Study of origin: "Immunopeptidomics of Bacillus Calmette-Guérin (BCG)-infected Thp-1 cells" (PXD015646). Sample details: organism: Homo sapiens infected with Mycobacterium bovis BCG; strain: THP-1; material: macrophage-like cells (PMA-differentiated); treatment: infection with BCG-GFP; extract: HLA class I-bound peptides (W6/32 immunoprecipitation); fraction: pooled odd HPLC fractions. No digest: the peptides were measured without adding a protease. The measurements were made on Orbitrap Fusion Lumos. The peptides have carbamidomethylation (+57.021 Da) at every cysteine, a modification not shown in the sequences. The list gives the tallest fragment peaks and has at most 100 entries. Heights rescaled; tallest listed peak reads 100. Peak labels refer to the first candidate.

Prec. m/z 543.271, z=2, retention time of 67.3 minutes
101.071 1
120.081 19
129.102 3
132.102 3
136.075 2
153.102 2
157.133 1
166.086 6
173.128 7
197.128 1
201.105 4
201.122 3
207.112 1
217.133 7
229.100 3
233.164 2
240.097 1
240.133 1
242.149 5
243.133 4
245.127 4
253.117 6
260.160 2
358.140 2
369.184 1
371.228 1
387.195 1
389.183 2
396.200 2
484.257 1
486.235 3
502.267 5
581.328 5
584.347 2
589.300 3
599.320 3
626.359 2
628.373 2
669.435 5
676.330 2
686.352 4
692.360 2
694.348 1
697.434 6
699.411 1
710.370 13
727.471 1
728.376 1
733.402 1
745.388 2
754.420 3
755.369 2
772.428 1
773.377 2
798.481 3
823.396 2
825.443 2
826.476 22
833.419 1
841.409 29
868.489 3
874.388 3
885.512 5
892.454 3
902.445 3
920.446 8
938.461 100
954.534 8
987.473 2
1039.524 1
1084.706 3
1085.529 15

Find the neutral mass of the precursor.
First m/z − 1.00728, then × 2: 1084.527 Da.

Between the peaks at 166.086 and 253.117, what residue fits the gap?
The residue matching the gap of 87.031 is serine (S), residue mass 87.032.

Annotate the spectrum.
938.461 -> y8, 841.409 -> y7, 120.081 -> immonium F, 1085.529 -> p, 710.370 -> y6, 920.446 -> b8, 217.133 -> a2, 166.086 -> y1, 253.117 -> y2, 502.267 -> internal MEKL, 581.328 -> y5, 201.105 -> internal PM-CO, 245.127 -> b2, 686.352 -> internal PMEKLS, 599.320 -> internal PMEKL, 902.445 -> b8-H2O, 892.454 -> a8, 486.235 -> internal PMEK, 229.100 -> internal PM, 692.360 -> y6-H2O, 823.396 -> y7-H2O, 389.183 -> internal MEK, 358.140 -> internal PME, 371.228 -> internal EKL, 833.419 -> b7, 728.376 -> b6-H2O

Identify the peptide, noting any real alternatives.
{"FPMEKLSSF": 0.99}
Likely interfering peptide: SLIRNLEQL (2+), giving 132.102 -> y1, 201.122 -> b2, 260.160 -> y2, 584.347 -> b5, 697.434 -> b6, 772.428 -> y6, 826.476 -> b7, 885.512 -> y7, 954.534 -> b8